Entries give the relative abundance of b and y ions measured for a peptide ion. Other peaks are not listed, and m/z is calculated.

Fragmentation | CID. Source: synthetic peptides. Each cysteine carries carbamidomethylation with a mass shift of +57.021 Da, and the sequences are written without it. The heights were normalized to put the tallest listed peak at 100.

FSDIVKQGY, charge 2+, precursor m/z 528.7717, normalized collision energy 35
909.468	8 [y8]
875.462	50 [b8]
822.436	58 [y7]
818.441	16 [b7]
707.409	23 [y6]
690.382	6 [b6]
594.325	100 [y5]
562.287	31 [b5]
495.256	74 [y4]
463.219	34 [b4]
455.237	2 [y8++]
438.235	31 [b8++]
411.721	1 [y7++]
367.161	9 [y3]
354.208	3 [y6++]
350.135	37 [b3]
248.132	1 [y4++]
239.103	12 [y2]
235.108	28 [b2]
182.081	54 [y1]

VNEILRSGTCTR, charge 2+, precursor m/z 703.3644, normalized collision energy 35
1231.610	11 [b11]
1192.610	1 [y10]
1130.562	9 [b10]
1063.568	1 [y9]
970.532	5 [b9]
950.484	2 [y8]
869.484	5 [b8]
837.400	1 [y7]
812.462	6 [b7]
725.430	15 [b6]
681.298	100 [y6]
653.830	6 [y11++]
616.309	2 [b11++]
596.809	8 [y10++]
594.266	18 [y5]
569.329	4 [b5]
565.785	2 [b10++]
537.245	5 [y4]
532.287	69 [y9++]
475.745	7 [y8++]
456.245	9 [b4]
436.197	4 [y3]
435.246	1 [b8++]
419.203	6 [y7++]
363.219	1 [b6++]
343.161	18 [b3]
341.153	1 [y6++]
276.167	5 [y2]
214.119	5 [b2]

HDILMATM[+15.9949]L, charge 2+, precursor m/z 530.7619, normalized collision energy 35
929.422	37 [b8]
923.458	1 [y8]
808.431	1 [y7]
782.387	56 [b7]
695.347	5 [y6]
681.339	100 [b6]
610.302	92 [b5]
582.263	32 [y5]
479.261	35 [b4]
465.215	45 [b8++]
451.222	73 [y4]
391.697	6 [b7++]
380.185	79 [y3]
366.177	6 [b3]
341.173	2 [b6++]
305.655	1 [b5++]
279.137	42 [y2]
253.093	2 [b2]
240.134	1 [b4++]

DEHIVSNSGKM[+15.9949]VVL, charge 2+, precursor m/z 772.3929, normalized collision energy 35
1428.752	1 [y13]
1412.684	1 [b13]
1313.615	2 [b12]
1299.709	1 [y12]
1214.547	1 [b11]
1162.650	1 [y11]
1067.512	4 [b10]
1049.566	5 [y10]
950.498	5 [y9]
939.417	1 [b9]
882.395	3 [b8]
863.466	1 [y8]
795.363	2 [b7]
749.423	2 [y7]
714.879	2 [y13++]
706.846	100 [b13++]
681.320	3 [b6]
662.391	1 [y6]
657.311	38 [b12++]
650.358	4 [y12++]
607.777	11 [b11++]
605.369	1 [y5]
594.288	11 [b5]
534.259	1 [b10++]
525.287	1 [y10++]
495.220	6 [b4]
477.274	1 [y4]
470.212	1 [b9++]
432.236	1 [y8++]
398.185	1 [b7++]
382.136	4 [b3]
375.215	1 [y7++]
330.239	1 [y3]
245.077	1 [b2]
231.170	1 [y2]

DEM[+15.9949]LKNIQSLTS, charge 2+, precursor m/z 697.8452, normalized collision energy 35
1188.593	22 [b10]
1150.614	1 [y10]
1075.509	7 [b9]
1003.578	2 [y9]
988.477	27 [b8]
890.494	3 [y8]
860.418	13 [b7]
762.399	4 [y7]
747.334	2 [b6]
648.356	3 [y6]
645.324	100 [b11++]
640.332	3 [y11++]
633.291	9 [b5]
594.800	21 [b10++]
575.810	2 [y10++]
538.258	8 [b9++]
535.272	7 [y5]
505.196	6 [b4]
502.293	1 [y9++]
494.742	1 [b8++]
445.751	1 [y8++]
407.214	5 [y4]
392.112	3 [b3]
374.171	1 [b6++]
320.182	1 [y3]
245.077	1 [b2]
207.098	3 [y2]

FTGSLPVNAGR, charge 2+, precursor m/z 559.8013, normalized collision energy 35
971.527	1 [y10]
944.484	1 [b10]
887.462	1 [b9]
870.479	26 [y9]
816.425	1 [b8]
813.458	3 [y8]
726.426	10 [y7]
702.382	1 [b7]
613.342	100 [y6]
603.314	1 [b6]
516.289	2 [y5]
506.261	25 [b5]
486.267	3 [y10++]
435.743	2 [y9++]
417.220	5 [y4]
407.233	1 [y8++]
393.177	4 [b4]
363.716	1 [y7++]
307.174	2 [y6++]
306.145	1 [b3]
303.178	1 [y3]
249.123	8 [b2]
232.140	1 [y2]
175.119	1 [y1]

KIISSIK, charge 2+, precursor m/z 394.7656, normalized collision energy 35
660.429	100 [y6]
642.419	15 [b6]
547.345	99 [y5]
529.334	5 [b5]
442.302	1 [b4]
434.261	15 [y4]
355.270	4 [b3]
347.229	3 [y3]
330.718	2 [y6++]
274.176	1 [y5++]
265.171	1 [b5++]
260.197	3 [y2]
242.186	6 [b2]
147.113	11 [y1]

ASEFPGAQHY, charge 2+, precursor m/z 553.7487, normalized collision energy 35
1035.453	1 [y9]
948.421	4 [y8]
925.416	1 [b9]
819.378	23 [y7]
788.357	1 [b8]
672.310	100 [y6]
660.299	2 [b7]
589.262	1 [b6]
575.257	8 [y5]
532.240	3 [b5]
518.236	6 [y4]
518.230	6 [y9++]
474.714	8 [y8++]
463.212	5 [b9++]
447.199	2 [y3]
435.187	29 [b4]
410.193	4 [y7++]
336.659	14 [y6++]
319.140	2 [y2]
288.132	10 [y5++]
288.119	10 [b3]
182.081	1 [y1]
159.076	1 [b2]

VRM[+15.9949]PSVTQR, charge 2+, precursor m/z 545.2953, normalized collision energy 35
915.472	44 [b8]
834.414	32 [y7]
787.413	33 [b7]
687.378	100 [y6]
686.365	27 [b6]
590.326	27 [y5]
587.297	7 [b5]
503.294	38 [y4]
500.265	25 [b4]
458.239	13 [b8++]
417.711	11 [y7++]
404.225	44 [y3]
403.212	7 [b3]
344.193	7 [y6++]
343.686	12 [b6++]
303.178	57 [y2]
295.666	13 [y5++]
294.152	21 [b5++]
256.177	8 [b2]
175.119	71 [y1]

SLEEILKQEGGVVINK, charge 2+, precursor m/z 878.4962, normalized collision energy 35
1609.880	13 [b15]
1555.869	5 [y14]
1495.837	40 [b14]
1426.826	5 [y13]
1382.753	60 [b13]
1297.784	18 [y12]
1283.684	49 [b12]
1184.700	88 [y11]
1184.616	88 [b11]
1127.594	13 [b10]
1071.616	100 [y10]
1070.573	44 [b9]
943.521	61 [y9]
941.530	26 [b8]
834.980	8 [y15++]
815.462	40 [y8]
813.472	14 [b7]
805.443	15 [b15++]
778.438	18 [y14++]
748.422	5 [b14++]
713.917	36 [y13++]
691.880	9 [b13++]
686.420	50 [y7]
685.377	29 [b6]
649.396	12 [y12++]
642.346	16 [b12++]
629.398	17 [y6]
592.854	9 [y11++]
592.812	9 [b11++]
572.377	32 [y5]
572.293	32 [b5]
564.301	1 [b10++]
536.311	5 [y10++]
473.308	45 [y4]
472.264	1 [y9++]
471.269	3 [b8++]
459.209	23 [b4]
408.235	2 [y8++]
374.240	28 [y3]
330.166	7 [b3]
261.156	17 [y2]

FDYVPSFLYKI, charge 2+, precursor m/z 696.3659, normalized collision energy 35
1260.630	1 [b10]
1244.656	1 [y10]
1132.535	15 [b9]
1129.629	11 [y9]
969.472	4 [b8]
966.566	11 [y8]
867.497	100 [y7]
856.388	3 [b7]
770.445	2 [y6]
709.319	1 [b6]
683.413	2 [y5]
630.819	2 [b10++]
622.287	2 [b5]
565.318	5 [y9++]
536.344	3 [y4]
525.234	32 [b4]
434.252	2 [y7++]
426.166	30 [b3]
423.260	4 [y3]
385.726	1 [y6++]
342.210	1 [y5++]
263.103	7 [b2]
260.197	6 [y2]